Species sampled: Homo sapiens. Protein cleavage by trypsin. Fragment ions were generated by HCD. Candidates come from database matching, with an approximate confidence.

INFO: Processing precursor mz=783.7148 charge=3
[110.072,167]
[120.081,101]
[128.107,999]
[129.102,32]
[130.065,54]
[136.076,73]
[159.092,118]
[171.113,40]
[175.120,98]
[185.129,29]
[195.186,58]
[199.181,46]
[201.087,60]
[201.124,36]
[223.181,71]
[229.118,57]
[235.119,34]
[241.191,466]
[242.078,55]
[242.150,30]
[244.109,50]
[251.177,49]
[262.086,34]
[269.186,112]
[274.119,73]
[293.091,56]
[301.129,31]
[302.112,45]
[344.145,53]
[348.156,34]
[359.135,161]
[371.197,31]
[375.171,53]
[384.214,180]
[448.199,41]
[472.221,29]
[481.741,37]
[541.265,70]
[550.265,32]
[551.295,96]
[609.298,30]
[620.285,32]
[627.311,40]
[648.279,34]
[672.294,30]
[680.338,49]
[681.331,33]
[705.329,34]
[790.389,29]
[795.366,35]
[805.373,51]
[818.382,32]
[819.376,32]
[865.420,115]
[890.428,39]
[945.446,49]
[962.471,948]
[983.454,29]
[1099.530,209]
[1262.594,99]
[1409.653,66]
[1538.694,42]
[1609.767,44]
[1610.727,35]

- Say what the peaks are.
  175.12 -> y1; 551.30 -> y4; 680.34 -> y5; 865.42 -> y7; 962.47 -> y8; 481.74 -> y8^2; 1099.53 -> y9; 550.27 -> y9^2; 1262.59 -> y10; 1409.65 -> y11; 705.33 -> y11^2; 1538.69 -> y12; 805.37 -> y13^2; 890.43 -> y15^2; 983.45 -> y16^2; 269.19 -> b2; 384.21 -> b3; 627.31 -> b5; 790.39 -> y6-H2O; 945.45 -> y8-NH3; 541.27 -> y9-H2O^2; 251.18 -> b2-H2O; 609.30 -> b5-H2O; 128.11 -> a1; 241.19 -> a2; 171.11 -> internal-GL; 185.13 -> internal-LA; 201.09 -> internal-AE; 201.12 -> internal-ID-CO; 229.12 -> internal-ID; 235.12 -> internal-HP; 242.15 -> internal-GLA; 244.11 -> internal-WG; 274.12 -> internal-DW-CO; 301.13 -> internal-YH; 302.11 -> internal-DW; 348.16 -> internal-AEF; 359.14 -> internal-DWG; 448.20 -> internal-FYH; 472.22 -> internal-IDWG; 110.07 -> imm(H); 120.08 -> imm(F); 136.08 -> imm(Y); 159.09 -> imm(W)

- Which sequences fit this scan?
  - (ac)-LIDWGLAEFYHPGQEYNVR 99%

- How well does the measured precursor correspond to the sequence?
  Taking 783.7148 as the calculated m/z, the error equals 0.0 ppm.

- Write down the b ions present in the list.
  b2, b3 and b5.

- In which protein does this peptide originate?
  Casein kinase II subunit alpha (CSNK2A1, P68400), residues 173 to 191 (other genes whose proteins hold it: 1).